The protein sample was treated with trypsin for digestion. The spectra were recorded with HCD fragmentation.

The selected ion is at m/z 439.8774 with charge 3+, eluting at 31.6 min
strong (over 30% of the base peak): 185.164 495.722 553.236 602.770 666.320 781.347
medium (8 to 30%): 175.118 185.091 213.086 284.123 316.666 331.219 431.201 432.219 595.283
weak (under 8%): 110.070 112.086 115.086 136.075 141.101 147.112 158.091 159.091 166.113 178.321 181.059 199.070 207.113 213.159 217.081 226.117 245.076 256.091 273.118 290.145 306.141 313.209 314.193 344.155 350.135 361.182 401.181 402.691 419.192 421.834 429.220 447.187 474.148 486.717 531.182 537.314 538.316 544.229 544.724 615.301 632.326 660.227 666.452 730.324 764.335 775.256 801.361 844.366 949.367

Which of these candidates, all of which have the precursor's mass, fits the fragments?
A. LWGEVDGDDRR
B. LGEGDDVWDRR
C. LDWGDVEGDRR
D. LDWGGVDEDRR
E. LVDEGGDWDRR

Option E: LVDEGGDWDRR. b and y ions matched: 4 for A, 6 for B, 4 for C, 4 for D and 11 for E.

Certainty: 99%
Fragment ions:
- R-NH3 immonium, 112.086
- y1-NH3, 158.091
- W immonium, 159.091
- y2 2+, 166.113
- y1, 175.118
- a2, 185.164
- b2, 213.159
- internal DE-CO, 217.081
- internal DE, 245.076
- y2-H2O, 313.209
- y2-NH3, 314.193
- y4 2+, 316.666
- y2, 331.219
- y6 2+, 402.691
- y3-NH3, 429.220
- y7 2+, 431.201
- y8-H2O 2+, 486.717
- y8 2+, 495.722
- y9-H2O 2+, 544.229
- y9-NH3 2+, 544.724
- y9 2+, 553.236
- y10 2+, 602.770
- y4-NH3, 615.301
- y4, 632.326
- y5-NH3, 730.324
- y7-NH3, 844.366